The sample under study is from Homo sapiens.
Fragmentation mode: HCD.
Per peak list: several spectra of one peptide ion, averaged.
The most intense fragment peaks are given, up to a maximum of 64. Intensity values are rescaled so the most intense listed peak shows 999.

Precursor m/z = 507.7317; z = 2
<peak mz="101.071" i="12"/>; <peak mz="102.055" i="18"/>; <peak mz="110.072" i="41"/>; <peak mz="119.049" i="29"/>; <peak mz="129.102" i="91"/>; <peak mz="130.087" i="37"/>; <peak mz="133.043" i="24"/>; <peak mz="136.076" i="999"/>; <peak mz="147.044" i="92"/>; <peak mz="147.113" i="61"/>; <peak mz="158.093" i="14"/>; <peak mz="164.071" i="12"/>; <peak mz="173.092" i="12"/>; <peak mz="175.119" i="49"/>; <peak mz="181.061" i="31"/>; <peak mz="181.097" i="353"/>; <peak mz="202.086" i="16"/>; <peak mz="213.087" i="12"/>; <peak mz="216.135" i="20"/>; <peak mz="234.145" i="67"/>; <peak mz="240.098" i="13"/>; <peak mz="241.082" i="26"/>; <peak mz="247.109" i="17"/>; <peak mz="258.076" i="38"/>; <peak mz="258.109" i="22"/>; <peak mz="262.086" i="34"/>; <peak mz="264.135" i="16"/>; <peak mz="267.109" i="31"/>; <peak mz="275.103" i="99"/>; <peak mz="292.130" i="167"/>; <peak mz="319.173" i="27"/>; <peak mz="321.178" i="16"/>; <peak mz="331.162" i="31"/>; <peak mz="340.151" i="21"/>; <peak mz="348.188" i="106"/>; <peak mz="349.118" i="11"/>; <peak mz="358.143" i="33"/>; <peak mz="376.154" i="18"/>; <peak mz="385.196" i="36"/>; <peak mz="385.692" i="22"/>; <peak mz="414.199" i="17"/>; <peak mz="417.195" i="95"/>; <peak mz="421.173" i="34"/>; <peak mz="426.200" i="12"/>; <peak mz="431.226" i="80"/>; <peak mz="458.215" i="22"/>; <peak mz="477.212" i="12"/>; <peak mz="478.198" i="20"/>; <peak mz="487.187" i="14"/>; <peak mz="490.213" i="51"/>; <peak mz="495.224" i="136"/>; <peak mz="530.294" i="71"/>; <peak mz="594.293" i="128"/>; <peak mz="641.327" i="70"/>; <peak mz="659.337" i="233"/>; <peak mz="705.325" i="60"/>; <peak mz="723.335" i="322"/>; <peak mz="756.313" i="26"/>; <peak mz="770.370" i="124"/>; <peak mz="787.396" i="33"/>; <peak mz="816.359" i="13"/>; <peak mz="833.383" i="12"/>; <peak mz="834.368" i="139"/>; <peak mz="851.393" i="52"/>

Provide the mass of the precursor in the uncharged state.
By the relation M = (m/z − 1.00728) × 2, M is 1013.449 Da.

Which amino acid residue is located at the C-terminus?
The residue is lysine (K).

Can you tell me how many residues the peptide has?
Residue count: 8.

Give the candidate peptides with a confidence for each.
YQEVM[Oxidation]NSK
Reliability: 0.99

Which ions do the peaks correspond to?
101.071 Imm-Q
102.055 Imm-E
129.102 y1-H2O
130.087 y1-NH3
136.076 Imm-Y
147.113 y1
202.086 internal NS
216.135 y2-H2O
234.145 y2
240.098 internal QE-H2O
247.109 internal VM[Oxidation]
258.109 internal QE
262.086 internal M[Oxidation]N
264.135 a2
275.103 b2-NH3
292.130 b2
331.162 y3-NH3
348.188 y3
349.118 internal M[Oxidation]NS
358.143 internal EVM[Oxidation]-H2O
376.154 internal EVM[Oxidation]
417.195 y7-H2O++
421.173 b3
426.200 y7++
431.226 y4-CH4SO
477.212 y4-H2O
478.198 y4-NH3
495.224 y4
530.294 y5-CH4SO
594.293 y5
659.337 y6-CH4SO
705.325 y6-H2O
723.335 y6
787.396 y7-CH4SO
833.383 y7-H2O
834.368 y7-NH3
851.393 y7

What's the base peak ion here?
Peak m/z 136.076 -> Imm-Y: the immonium ion of tyrosine.

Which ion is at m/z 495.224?
m/z 495.224 represents y4, namely the last 4 residues (MNSK), charge 1+.

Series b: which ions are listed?
b2 and b3.